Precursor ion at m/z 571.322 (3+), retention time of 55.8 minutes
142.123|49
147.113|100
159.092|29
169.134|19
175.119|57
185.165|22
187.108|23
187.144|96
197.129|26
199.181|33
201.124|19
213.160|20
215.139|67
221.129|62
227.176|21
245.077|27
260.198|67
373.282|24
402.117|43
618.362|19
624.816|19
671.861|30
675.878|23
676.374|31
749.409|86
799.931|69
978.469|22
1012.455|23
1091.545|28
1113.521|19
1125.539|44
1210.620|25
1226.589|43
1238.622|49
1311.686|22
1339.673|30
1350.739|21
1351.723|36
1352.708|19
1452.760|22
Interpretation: ITFDEYGRPFIILK (confidence 0.99)
Chemical formula: C83H126N18O21
Observed mass: 1710.944 Da
Order not fixed by the main ion series: E5-F10
Peaks accounted for:
142.123|49 <?>
147.113|100 <y1>
159.092|29 <?>
169.134|19 <?>
175.119|57 <?>
185.165|22 <?>
187.108|23 <?>
187.144|96 <y3^2+>
197.129|26 <b2-H2O>
199.181|33 <internal II-CO>
201.124|19 <?>
213.160|20 <?>
215.139|67 <b2>
221.129|62 <?>
227.176|21 <internal II>
245.077|27 <internal DE>
260.198|67 <y2>
373.282|24 <y3>
402.117|43 <?>
618.362|19 <y10^2+>
624.816|19 <?>
671.861|30 <?>
675.878|23 <y11^2+>
676.374|31 <y11^2+ iso1>
749.409|86 <y12^2+>
799.931|69 <y13^2+>
978.469|22 <?>
1012.455|23 <?>
1091.545|28 <?>
1113.521|19 <?>
1125.539|44 <?>
1210.620|25 <?>
1226.589|43 <b10>
1238.622|49 <?>
1311.686|22 <?>
1339.673|30 <b11>
1350.739|21 <y11>
1351.723|36 <?>
1352.708|19 <?>
1452.760|22 <b12>

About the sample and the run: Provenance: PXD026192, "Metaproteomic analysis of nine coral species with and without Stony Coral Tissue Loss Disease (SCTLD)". Sample details: organism: Pseudodiploria strigosa; material: coral nubbin (tissue with skeleton). Proteins were digested with trypsin. What were the spectra measured on? Orbitrap Fusion Lumos.